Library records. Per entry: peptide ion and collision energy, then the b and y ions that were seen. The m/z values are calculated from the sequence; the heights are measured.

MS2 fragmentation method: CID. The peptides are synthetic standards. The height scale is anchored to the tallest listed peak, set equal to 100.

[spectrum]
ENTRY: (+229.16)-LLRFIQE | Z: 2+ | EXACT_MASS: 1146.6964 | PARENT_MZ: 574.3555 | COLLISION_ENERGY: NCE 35
m/e	intensity %	assignment
276.119	4	y2+
343.254	20	b1+
380.258	9	b4++
389.203	3	y3+
436.800	12	b5++
456.338	14	b2+
500.829	100	b6++
536.271	5	y4+
612.439	4	b3+
692.373	5	y5+
759.508	2	b4+
805.457	18	y6+
872.592	9	b5+
1000.651	3	b6+

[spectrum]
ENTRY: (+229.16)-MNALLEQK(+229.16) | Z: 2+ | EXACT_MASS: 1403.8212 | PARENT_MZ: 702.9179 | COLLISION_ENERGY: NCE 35
m/e	intensity %	assignment
361.211	31	b1+
376.276	44	y1+
430.276	2	y5++
475.254	47	b2+
504.334	94	y2+
522.816	1	y7++
546.291	65	b3+
633.377	82	y3+
659.375	100	b4+
746.461	86	y4+
772.459	62	b5+
859.545	54	y5+
901.501	96	b6+
930.582	41	y6+
1029.560	30	b7+
1044.625	76	y7+

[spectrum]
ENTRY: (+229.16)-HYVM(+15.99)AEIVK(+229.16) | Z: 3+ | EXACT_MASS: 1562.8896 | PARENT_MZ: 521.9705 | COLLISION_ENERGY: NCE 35
m/e	intensity %	assignment
294.718	4	y3++
315.184	3	b3++
359.239	2	y4++
367.229	5	b1+
376.276	55	y1+
388.702	23	b4++
394.758	3	y5++
424.220	21	b5++
468.275	9	y6++
475.344	85	y2+
488.742	100	b6++
530.292	3	b2+
545.284	72	b7++
588.428	28	y3+
594.818	46	b8++
599.341	7	y8++
629.361	9	b3+
717.471	9	y4+
776.396	4	b4+
788.508	5	y5+
847.433	2	b5+
976.476	4	b6+

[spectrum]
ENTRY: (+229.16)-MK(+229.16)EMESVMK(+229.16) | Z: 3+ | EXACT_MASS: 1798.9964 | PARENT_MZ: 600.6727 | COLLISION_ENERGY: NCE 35
m/e	intensity %	assignment
359.738	9	b2++
361.211	3	b1+
376.276	15	y1+
424.259	28	b3++
489.779	22	b4++
507.316	38	y2+
554.301	65	b5++
606.385	6	y3+
647.351	32	b7++
693.417	29	y4+
712.871	12	b8++
720.404	7	y8++
822.459	100	y5+
847.511	1	b3+
953.500	13	y6+
978.552	2	b4+
1082.542	2	y7+
1107.594	2	b5+
1293.695	1	b7+
1424.735	1	b8+

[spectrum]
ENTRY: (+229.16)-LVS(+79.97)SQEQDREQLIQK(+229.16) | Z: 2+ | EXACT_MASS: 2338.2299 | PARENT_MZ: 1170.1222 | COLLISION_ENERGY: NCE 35
m/e	intensity %	assignment
343.254	3	b1+
376.276	17	y1+
442.323	12	b2+
504.334	20	y2+
572.356	4	y7++
609.321	2	b3+
617.418	13	y3+
629.869	4	y8++
676.824	1	b9++
693.899	3	y9++
696.353	2	b4+
730.502	11	y4+
741.345	2	b10++
758.420	5	y10++
805.375	3	b11++
822.449	6	y11++
824.412	4	b5+
858.561	17	y5+
861.917	6	b12++
865.965	8	y12++
918.459	5	b13++
949.465	3	y13++
953.454	9	b6+
982.488	26	b14++
987.604	10	y6+
998.999	7	y14++
1081.513	19	b7+
1143.705	100	y7+
1196.540	25	b8+
1258.732	10	y8+
1352.641	4	b9+
1386.790	18	y9+
1481.683	5	b10+
1515.833	6	y10+
1609.742	4	b11+
1643.891	4	y11+
1722.826	4	b12+
1730.923	17	y12+
1835.910	6	b13+
1897.922	3	y13+
1963.969	5	b14+

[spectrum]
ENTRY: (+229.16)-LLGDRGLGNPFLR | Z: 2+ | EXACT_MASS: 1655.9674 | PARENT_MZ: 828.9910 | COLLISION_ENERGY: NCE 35
m/e	intensity %	assignment
288.203	1	y2+
343.254	11	b1+
421.258	2	b6++
456.338	5	b2+
506.311	3	b8++
513.360	4	b3+
515.301	41	y9++
532.324	22	y4+
563.333	6	b9++
572.815	3	y10++
601.325	3	y11++
611.859	7	b10++
628.387	100	b4+
646.367	4	y5+
657.867	5	y12++
685.393	27	b11++
703.389	6	y6+
741.935	30	b12++
784.488	22	b5+
816.473	2	y7+
841.509	1	b6+
873.494	40	y8+
954.593	2	b7+
1011.615	9	b8+
1029.595	55	y9+
1125.658	18	b9+
1201.644	1	y11+
1314.728	2	y12+
1369.779	3	b11+
1482.863	35	b12+

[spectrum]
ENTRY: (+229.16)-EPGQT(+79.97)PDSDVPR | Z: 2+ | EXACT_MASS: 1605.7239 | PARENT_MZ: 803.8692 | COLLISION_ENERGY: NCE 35
m/e	intensity %	assignment
272.172	4	y2+
344.667	1	y6++
359.213	21	b1+
371.240	18	y3+
393.193	2	y7++
456.266	1	b2+
483.700	4	y8++
486.267	2	y4+
513.287	2	b3+
547.729	2	y9++
573.299	27	y5+
576.240	4	y10++
624.766	4	y11++
641.346	5	b4+
688.326	8	y6+
785.379	100	y7+
822.360	2	b5+
966.393	1	y8+
1034.439	11	b7+
1151.473	5	y10+
1236.498	12	b9+
1248.526	16	y11+
1335.567	11	b10+
1432.620	3	b11+

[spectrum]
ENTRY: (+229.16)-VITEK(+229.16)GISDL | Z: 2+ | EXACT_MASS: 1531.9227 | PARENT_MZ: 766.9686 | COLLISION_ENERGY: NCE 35
m/e	intensity %	assignment
329.239	7	b1+
442.323	5	b2+
515.339	6	b5++
543.370	9	b3+
600.392	19	b7++
643.908	7	b8++
672.413	5	b4+
701.421	100	b9++
861.524	6	y6+
990.567	2	y7+
1091.615	7	y8+
1204.699	10	y9+

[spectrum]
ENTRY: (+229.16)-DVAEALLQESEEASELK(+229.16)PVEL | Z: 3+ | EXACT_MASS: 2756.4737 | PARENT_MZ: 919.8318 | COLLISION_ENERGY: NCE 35
m/e	intensity %	assignment
345.197	1	b1+
457.266	15	y4+
814.524	5	y5+
828.466	1	b6+
844.943	2	y13++
927.608	2	y6+
941.551	2	b7+
1143.682	1	y8+
1151.115	100	b17++
1207.149	1	y20++
1249.176	2	b19++

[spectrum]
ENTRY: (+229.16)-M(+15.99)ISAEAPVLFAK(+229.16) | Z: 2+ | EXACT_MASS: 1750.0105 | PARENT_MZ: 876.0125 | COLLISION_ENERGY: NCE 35
m/e	intensity %	assignment
376.276	23	y1+
377.206	19	b1+
447.313	27	y2+
490.290	10	b2+
577.322	8	b3+
594.381	35	y3+
648.359	8	b4+
707.465	23	y4+
777.401	30	b5+
806.534	3	y5+
848.439	44	b6+
903.586	100	y6+
945.491	2	b7+
974.624	52	y7+
1044.560	8	b8+
1103.666	25	y8+
1157.644	10	b9+
1174.703	20	y9+
1261.735	34	y10+
1304.712	7	b10+
1374.819	18	y11+
1375.749	19	b11+

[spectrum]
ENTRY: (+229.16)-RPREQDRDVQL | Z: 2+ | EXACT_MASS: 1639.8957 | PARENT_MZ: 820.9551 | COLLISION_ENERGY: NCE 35
m/e	intensity %	assignment
386.271	5	b1+
506.280	8	b6++
584.331	54	b7++
628.323	3	y10++
630.357	100	y5+
639.425	46	b3+
641.844	51	b8++
691.379	13	b9++
745.384	8	y6+
755.408	85	b10++
768.468	13	b4+
873.442	10	y7+
896.526	5	b5+
1002.485	7	y8+
1011.553	66	b6+
1255.639	13	y10+

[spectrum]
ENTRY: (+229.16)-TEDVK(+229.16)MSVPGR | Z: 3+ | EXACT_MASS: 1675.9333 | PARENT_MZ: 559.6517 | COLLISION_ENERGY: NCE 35
m/e	intensity %	assignment
175.119	5	y1+
329.193	10	y3+
331.218	3	b1+
428.262	2	y4+
460.260	8	b2+
502.300	11	y7++
515.294	8	y5+
516.310	17	b5++
551.834	100	y8++
575.287	64	b3+
581.831	9	b6++
609.347	14	y9++
625.347	35	b7++
646.334	6	y6+
674.356	12	b4+
674.881	48	b8++
723.407	2	b9++
751.918	38	b10++